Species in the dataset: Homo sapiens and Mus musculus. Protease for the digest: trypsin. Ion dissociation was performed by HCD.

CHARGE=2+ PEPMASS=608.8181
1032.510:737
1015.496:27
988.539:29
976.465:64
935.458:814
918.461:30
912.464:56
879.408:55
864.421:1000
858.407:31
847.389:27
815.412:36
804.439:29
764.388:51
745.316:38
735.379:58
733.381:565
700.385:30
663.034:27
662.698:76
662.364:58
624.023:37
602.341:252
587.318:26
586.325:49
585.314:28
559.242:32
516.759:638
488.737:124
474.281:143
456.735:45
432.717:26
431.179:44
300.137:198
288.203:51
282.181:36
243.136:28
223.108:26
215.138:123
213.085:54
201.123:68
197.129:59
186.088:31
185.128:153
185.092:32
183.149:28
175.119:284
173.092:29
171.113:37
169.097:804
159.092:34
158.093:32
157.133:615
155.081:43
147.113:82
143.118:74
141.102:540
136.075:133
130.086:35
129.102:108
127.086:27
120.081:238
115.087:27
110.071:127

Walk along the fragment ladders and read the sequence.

A precursor at m/z 608.8181 with charge 2+ means a neutral mass of 1215.622 Da.

The y series is read from the C-terminus and starts from water plus a proton (19.018):
y1 175.119: +156.101 = R
y2 288.203: +113.084 = L/I
y3 474.281: +186.078 = W
y4 602.341: +128.060 = Q
y5 733.381: +131.040 = M
y6 864.421: +131.040 = M
y7 935.458: +71.037 = A
y8 1032.510: +97.052 = P
MH+ minus the last y ion: 184.12 = a gap (could be A + L/I, in either order)

b series read N-terminus first; origin at a proton (1.007):
b2 185.128: +184.121 = a gap (could be A + L/I, in either order)
b3 282.181: +97.053 = P

These steps get as far as [gap 184.121]PAMMQWLR, leaving the gaps open. L is written for L/I.

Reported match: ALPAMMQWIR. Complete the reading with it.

Gap 184.121 -> AL (184.121)
Whole peptide: calculated 1215.626 Da, measured 1215.622.

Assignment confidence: very strong, 99%
Fragment matches: int(PA-CO) (141.102) | a2 (157.133) | y1-NH3 (158.093) | imm(W) (159.092) | int(PA) (169.097) | y1 (175.119) | b2 (185.128) | b3 (282.181) | y2 (288.203) | int(PAM) (300.137) | int(PAMM) (431.179) | y6++ (432.717) | y3 (474.281) | y8++ (516.759) | y4-NH3 (585.314) | y4 (602.341) | y5 (733.381) | int(PAMMQW) (745.316) | y6-NH3 (847.389) | y6 (864.421) | y7 (935.458) | y8 (1032.510)